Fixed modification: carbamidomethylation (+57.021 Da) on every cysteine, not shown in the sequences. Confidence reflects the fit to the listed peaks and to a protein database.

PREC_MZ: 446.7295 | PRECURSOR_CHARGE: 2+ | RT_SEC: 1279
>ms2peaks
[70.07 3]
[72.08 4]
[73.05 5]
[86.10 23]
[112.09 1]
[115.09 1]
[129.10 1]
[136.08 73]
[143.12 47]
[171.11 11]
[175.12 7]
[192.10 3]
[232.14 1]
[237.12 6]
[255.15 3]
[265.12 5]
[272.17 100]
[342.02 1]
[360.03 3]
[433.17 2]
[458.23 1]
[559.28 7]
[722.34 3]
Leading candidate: GLYTADPR
Chance of being right: 99%
Runners-up: nothing close
Monoisotopic mass: 891.4450 Da | Precursor error: -0.7 ppm | Bonds covered: 5 of 7 | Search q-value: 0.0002 | Species: Escherichia coli | Precursor neutral mass: 891.444 Da
Fragment annotation: 70.07 imm. P, 86.10 imm. L/I, 112.09 imm. R-NH3, 136.08 imm. Y, 143.12 a2+, 171.11 b2+, 175.12 y1+, 237.12 internal-YT-CO, 255.15 y2-NH3+, 265.12 internal-YT, 272.17 y2+, 458.23 y4+, 559.28 y5+, 722.34 y6+

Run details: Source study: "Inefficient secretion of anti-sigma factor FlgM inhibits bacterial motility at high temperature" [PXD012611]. Source species: Escherichia coli. Proteins were subjected to digestion with trypsin. Spectrometer: Q Exactive.